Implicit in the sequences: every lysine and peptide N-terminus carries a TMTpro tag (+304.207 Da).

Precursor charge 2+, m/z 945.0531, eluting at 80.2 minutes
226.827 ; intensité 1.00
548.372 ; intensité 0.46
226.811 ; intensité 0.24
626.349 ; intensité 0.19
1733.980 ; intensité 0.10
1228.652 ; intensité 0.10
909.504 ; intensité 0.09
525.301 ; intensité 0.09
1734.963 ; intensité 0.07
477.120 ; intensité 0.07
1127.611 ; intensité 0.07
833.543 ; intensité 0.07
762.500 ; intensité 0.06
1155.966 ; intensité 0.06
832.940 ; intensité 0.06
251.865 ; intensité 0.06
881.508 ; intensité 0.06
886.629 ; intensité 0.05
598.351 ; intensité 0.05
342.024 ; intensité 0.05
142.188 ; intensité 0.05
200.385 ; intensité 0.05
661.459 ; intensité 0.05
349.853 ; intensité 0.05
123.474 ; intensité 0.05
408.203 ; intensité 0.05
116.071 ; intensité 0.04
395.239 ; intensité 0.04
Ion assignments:
| m/z | ion |
|---|---|
| 548.372 | y_2 |
| 661.459 | y_3 |
| 762.500 | y_4 |
| 833.543 | y_5 |
| 525.301 | b_2 |
| 626.349 | b_3 |
| 909.504 | b_6 |
| 1127.611 | b_8 |
| 1228.652 | b_9 |
| 598.351 | a_3 |
| 881.508 | a_6 |
Putative IDs: {"GYTPSVFATLPK": "99%"}
Modifications: only the fixed ones | Explained intensity: 38% | Bond coverage: 7 of 11 | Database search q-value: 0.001 | Organism: Bdellovibrio bacteriovorus | Observed mass: 1888.092 Da

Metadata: The sample was sourced from Bdellovibrio bacteriovorus HD100. Sample conditions: strain: HD100 and K-12 MG1655; material: cell pellet; genotype: wild type; medium: Ca/HEPES buffer. The protease used was trypsin. Instrument for these spectra: Orbitrap Fusion Lumos.